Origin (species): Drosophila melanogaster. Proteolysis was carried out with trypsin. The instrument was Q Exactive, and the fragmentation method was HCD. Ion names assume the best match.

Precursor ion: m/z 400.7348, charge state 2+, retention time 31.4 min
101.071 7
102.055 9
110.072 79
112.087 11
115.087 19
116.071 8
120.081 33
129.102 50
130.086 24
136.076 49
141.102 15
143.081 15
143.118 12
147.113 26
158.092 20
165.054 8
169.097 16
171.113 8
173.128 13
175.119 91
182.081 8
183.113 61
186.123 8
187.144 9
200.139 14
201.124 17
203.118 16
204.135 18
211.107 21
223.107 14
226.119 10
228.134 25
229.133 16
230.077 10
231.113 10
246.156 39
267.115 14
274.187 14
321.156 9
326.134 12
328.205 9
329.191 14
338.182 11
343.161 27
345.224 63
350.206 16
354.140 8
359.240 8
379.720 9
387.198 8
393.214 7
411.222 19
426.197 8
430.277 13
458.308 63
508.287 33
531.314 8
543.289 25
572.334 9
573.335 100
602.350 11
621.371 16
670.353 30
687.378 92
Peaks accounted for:
- 112.087: imm R-NH3
- 143.118: internal VA-CO
- 158.092: y1-NH3
- 171.113: internal VA
- 175.119: y1
- 200.139: a2
- 211.107: b2-NH3
- 228.134: b2
- 230.077: internal ND
- 246.156: y2
- 326.134: b3-NH3
- 343.161: b3
- 345.224: y3
- 458.308: y4
- 573.335: y5
- 670.353: y6-NH3
- 687.378: y6
Best match: LNDLVAR
Est. probability: 99%
Close rivals: none close
Modified residues: none
Precursor error: -0.2 ppm
Share of listed intensity explained: 43%
Bond coverage: 6 of 6
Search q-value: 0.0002
Protein: Coatomer subunit alpha (alphaCOP, O77285)
Species: Drosophila melanogaster
Stretches of unproven order: none